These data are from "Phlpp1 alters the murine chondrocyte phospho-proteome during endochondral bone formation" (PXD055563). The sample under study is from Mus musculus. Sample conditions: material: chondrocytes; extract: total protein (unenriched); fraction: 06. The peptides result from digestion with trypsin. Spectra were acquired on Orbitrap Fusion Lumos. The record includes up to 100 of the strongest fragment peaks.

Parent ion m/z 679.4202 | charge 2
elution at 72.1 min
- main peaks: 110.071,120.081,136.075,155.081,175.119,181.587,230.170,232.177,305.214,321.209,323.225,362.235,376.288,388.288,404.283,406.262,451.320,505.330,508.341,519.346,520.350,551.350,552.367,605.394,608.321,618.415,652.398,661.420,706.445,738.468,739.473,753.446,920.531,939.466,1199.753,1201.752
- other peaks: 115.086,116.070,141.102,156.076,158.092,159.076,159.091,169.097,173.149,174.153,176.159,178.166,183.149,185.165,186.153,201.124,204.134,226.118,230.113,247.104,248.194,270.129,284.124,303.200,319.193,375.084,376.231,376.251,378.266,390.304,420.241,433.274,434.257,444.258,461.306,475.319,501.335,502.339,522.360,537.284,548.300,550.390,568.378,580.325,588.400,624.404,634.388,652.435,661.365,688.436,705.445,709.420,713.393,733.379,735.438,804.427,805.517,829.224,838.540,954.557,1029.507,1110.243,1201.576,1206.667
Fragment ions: 451.320 y1; 508.341 y2; 605.394 y3; 706.445 y4; 954.557 y6; 404.283 b1; 505.330 b2; 652.398 b3; 753.446 b4; 688.436 y4-H2O; 634.388 b3-H2O; 735.438 b4-H2O; 376.288 a1; 624.404 a3; 120.081 imm. F; 305.214 tag ion
Proposed peptides:
#1 [TMTpro]-VTFTPGK[TMTpro] (confidence 99%)
Monoisotopic mass: 1356.8262 Da | Precursor mass error: -0.3 ppm | Intensity explained: 36% | Bond coverage: 6 of 6 | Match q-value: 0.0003 | Protein match: Mitochondrial inner membrane m-AAA protease component AFG3L2 (Afg3l2, Q8JZQ2) | Measured neutral mass: 1356.826 Da